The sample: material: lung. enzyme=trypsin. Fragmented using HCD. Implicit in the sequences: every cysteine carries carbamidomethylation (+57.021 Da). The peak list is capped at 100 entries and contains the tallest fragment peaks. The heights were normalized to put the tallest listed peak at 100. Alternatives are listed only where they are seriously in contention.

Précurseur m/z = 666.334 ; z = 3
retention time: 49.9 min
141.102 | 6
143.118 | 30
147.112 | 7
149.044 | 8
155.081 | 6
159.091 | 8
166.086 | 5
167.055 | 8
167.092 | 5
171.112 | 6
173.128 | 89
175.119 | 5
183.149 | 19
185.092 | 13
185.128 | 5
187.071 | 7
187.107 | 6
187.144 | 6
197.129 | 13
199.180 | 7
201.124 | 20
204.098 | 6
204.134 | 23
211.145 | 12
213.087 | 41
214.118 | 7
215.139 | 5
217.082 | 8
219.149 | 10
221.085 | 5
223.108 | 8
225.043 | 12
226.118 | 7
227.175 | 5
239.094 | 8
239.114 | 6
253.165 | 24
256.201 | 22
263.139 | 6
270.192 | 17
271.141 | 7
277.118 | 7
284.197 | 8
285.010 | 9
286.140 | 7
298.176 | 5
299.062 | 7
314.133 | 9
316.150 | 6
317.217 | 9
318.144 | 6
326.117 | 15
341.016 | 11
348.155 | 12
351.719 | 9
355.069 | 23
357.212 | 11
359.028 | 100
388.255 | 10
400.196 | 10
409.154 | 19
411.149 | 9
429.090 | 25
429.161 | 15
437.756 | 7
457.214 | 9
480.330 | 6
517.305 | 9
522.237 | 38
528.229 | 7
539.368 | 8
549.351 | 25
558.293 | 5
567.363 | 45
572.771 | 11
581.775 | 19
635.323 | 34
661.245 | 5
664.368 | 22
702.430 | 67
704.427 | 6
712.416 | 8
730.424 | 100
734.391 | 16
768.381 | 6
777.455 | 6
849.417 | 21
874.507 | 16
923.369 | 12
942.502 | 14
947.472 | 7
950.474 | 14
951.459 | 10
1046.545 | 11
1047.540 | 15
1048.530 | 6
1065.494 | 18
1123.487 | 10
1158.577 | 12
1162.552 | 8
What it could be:
1. SIYVHTFCDPLFEAIGK	almost certain
Share of listed intensity explained: 16%; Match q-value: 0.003; Specificity: one end was not made by the enzyme; Order not fixed by the main ion series: S1-I2, Y3-D9
Interpreted peaks:
* 147.11 = y1
* 173.13 = a2
* 187.11 = y2-NH3
* 201.12 = b2
* 204.13 = y2
* 317.22 = y3
* 388.26 = y4
* 437.76 = y8++
* 517.31 = y5
* 664.37 = y6
* 777.46 = y7
* 874.51 = y8
* 1123.49 = b9